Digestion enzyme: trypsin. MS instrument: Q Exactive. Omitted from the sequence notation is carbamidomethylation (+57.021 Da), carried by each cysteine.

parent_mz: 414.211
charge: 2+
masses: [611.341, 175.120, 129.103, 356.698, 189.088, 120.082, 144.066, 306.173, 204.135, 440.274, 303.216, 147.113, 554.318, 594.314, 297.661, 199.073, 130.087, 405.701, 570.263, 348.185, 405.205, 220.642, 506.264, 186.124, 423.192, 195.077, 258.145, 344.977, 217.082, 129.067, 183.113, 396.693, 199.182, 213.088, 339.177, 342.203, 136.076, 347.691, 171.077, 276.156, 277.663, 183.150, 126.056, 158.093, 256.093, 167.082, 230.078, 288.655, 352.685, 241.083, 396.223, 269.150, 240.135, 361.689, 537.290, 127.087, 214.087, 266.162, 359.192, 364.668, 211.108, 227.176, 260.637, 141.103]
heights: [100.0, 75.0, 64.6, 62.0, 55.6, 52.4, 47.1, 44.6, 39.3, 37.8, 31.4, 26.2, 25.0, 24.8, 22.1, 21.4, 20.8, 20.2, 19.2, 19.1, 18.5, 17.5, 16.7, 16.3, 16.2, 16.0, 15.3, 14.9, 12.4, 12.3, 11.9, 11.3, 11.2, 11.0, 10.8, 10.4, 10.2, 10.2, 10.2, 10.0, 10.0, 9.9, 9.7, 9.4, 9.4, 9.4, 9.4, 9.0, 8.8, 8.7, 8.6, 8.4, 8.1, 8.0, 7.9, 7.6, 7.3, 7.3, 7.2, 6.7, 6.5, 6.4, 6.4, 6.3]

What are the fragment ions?
158.093 y1-NH3+, 175.120 y1+, 189.088 a2+, 199.073 b2-H2O+, 217.082 b2+, 256.093 b3-H2O+, 266.162 internal-HK, 269.150 y4-NH3++, 277.663 y4++, 297.661 y5-NH3++, 303.216 y2+, 306.173 y5++, 347.691 y6-H2O++, 348.185 y6-NH3++, 356.698 y6++, 405.205 prec-H2O++, 405.701 prec-NH3++, 440.274 y3+, 537.290 y4-NH3+, 554.318 y4+, 594.314 y5-NH3+, 611.341 y5+

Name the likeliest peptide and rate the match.
DTGNHKR
Est. probability: 0.99

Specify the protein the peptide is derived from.
Heat shock protein 90-5, chloroplastic (HSP90-5, Q9SIF2), residues 495 to 501; it is shared, with other genes numbering 2.

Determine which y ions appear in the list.
y1, y2, y3, y4, y5 and y6.

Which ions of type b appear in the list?
b2.

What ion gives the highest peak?
The peak at m/z 611.341 is y5+: the last 5 residues (GNHKR), charge 1+.